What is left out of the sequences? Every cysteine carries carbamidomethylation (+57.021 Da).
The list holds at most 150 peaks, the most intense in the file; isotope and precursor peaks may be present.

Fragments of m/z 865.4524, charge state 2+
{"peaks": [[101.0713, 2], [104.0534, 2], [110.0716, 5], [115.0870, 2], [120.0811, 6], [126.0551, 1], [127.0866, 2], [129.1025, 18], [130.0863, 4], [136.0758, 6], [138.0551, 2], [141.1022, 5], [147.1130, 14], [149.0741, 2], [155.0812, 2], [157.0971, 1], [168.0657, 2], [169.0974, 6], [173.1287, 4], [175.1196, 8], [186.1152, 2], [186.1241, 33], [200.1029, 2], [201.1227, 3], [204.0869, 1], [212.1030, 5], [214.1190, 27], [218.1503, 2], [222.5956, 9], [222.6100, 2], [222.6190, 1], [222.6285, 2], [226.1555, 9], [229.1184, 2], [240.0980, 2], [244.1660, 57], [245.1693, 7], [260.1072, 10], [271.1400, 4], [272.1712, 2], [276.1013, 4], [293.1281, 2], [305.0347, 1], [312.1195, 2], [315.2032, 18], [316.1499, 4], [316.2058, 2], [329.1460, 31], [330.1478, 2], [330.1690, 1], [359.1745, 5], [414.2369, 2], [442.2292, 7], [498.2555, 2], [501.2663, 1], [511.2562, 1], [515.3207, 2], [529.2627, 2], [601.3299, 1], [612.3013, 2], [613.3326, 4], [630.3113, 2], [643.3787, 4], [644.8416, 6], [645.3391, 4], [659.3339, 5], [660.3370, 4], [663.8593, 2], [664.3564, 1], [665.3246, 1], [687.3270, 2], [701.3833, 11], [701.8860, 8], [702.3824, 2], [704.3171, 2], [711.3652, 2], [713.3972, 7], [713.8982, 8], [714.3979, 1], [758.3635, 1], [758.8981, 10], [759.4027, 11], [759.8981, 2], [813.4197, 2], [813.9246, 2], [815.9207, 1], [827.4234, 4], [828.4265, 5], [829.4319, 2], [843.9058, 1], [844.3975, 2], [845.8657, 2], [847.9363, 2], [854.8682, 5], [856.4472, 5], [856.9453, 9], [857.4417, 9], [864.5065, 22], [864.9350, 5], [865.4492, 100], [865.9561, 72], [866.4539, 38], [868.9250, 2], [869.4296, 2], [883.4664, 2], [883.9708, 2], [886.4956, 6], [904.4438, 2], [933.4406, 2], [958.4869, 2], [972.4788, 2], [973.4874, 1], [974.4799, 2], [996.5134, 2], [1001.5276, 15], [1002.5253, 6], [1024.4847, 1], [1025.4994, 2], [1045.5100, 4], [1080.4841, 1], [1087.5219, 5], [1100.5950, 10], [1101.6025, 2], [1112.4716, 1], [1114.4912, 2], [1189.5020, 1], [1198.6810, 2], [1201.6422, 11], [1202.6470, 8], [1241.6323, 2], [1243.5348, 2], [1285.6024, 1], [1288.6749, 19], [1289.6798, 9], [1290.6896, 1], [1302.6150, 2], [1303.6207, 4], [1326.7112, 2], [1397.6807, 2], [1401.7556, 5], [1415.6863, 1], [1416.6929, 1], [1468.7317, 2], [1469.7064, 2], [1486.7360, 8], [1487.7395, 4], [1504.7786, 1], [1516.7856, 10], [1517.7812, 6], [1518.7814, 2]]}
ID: NVDLSTVDKDQSIAPK - 99%
Cleavages seen: 13 of 15
From protein: Dolichyl-diphosphooligosaccharide--protein glycosyltransferase subunit 2 (RPN2, P04844)
Position in protein: 377-392
Observed mass: 1728.890 Da
Explained peaks: 101.07: imm Q, 129.10: y1-H2O, 130.09: y1-NH3, 141.10: AP-CO internal, 147.11: y1, 169.10: AP internal, 173.13: LS-CO internal, 186.12: a2, 201.12: LS internal, 214.12: b2, 226.16: y2-H2O, 229.12: DL internal, 244.17: y2, 245.17: y2 M+1, 312.12: b3-NH3, 315.20: y3, 316.15: DLS internal, 316.21: y3 M+1, 329.15: b3, 330.15: b3 M+1, 414.24: a4, 442.23: b4, 501.27: y9^2, 511.26: b5-H2O, 515.32: y5, 529.26: b5, 601.33: y11^2, 612.30: b6-H2O, 630.31: b6, 643.38: y6, 644.84: y12^2, 645.34: y12^2 M+1, 701.38: y13^2, 701.89: y13^2 M+1, 702.38: y13^2 M+2, 711.37: b7-H2O, 758.90: y14^2, 759.40: y14^2 M+1, 759.90: y14^2 M+2, 844.40: b8, 856.45: precursor-H2O^2, 856.95: precursor-NH3^2, 857.44: precursor-NH3^2 M+1, 865.45: precursor^2, 865.96: precursor^2 M+1, 866.45: precursor^2 M+2, 886.50: y8, 1001.53: y9, 1002.53: y9 M+1, 1087.52: b10, 1100.60: y10, 1101.60: y10 M+1, 1201.64: y11, 1202.65: y11 M+1, 1285.60: b12-NH3, 1288.67: y12, 1289.68: y12 M+1, 1290.69: y12 M+2, 1302.62: b12, 1397.68: b13-H2O, 1401.76: y13, 1468.73: b14-H2O, 1469.71: b14-NH3, 1486.74: b14, 1487.74: b14 M+1, 1516.79: y14, 1517.78: y14 M+1, 1518.78: y14 M+2

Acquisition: Sample origin: Homo sapiens. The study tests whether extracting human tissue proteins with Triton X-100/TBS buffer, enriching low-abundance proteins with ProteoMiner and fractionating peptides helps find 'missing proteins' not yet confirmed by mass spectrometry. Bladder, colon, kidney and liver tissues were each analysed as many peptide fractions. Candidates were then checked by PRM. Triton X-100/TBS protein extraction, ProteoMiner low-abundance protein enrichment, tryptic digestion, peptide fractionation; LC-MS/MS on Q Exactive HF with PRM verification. The sample: material: bladder tissue; method: LC-MS/MS, Q Exactive HF. Peptides were fragmented with HCD.